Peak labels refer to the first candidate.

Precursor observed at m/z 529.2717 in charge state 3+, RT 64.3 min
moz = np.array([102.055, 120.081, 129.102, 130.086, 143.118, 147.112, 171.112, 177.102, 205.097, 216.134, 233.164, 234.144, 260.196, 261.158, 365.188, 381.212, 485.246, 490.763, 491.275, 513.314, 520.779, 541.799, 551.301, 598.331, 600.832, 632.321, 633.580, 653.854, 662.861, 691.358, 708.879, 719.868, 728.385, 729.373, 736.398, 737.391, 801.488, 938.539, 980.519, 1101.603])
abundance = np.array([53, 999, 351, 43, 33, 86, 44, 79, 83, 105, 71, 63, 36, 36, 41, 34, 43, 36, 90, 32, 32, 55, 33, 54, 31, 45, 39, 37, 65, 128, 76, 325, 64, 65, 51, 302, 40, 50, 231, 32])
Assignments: imm(E) = 102.06 | imm(F) = 120.08 | y1-18 = 129.10 | y1-17 = 130.09 | y1 = 147.11 | a2 = 177.10 | b2 = 205.10 | y2-18 = 216.13 | int IF-28 = 233.16 | y2 = 234.14 | int IF = 261.16 | y3 = 381.21 | y8(2+) = 490.76 | y10(2+) = 598.33 | y12(2+) = 691.36 | y13(2+) = 719.87 | y6-18 = 737.39 | y8 = 980.52
Call: FGGESKPQFNIFSK (almost certain)
PTMs: none | Chemical formula: C74H108N18O21 | Error: -0.2 ppm | Cleavages seen: 7 of 13 | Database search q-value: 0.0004 | Termini: one end was not made by the enzyme | Stretches of unproven order: G3-E4, S5-K6, P7-I11

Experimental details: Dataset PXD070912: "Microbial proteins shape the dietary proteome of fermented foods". Metaproteomic survey of 17 fermented foods, each analysed in triplicate, to measure how much microbial protein contributes to the food proteome. This subset holds three tempeh runs. Bead-beating lysis in 5% SDS, S-Trap digestion with trypsin, 1 µg peptides on 75 cm PepMap C18 nanoLC, 140 min gradient, Orbitrap Exploris 480 DDA top-15. Digestion protease: trypsin. Precursors were fragmented using HCD; instrument: Orbitrap Exploris 480.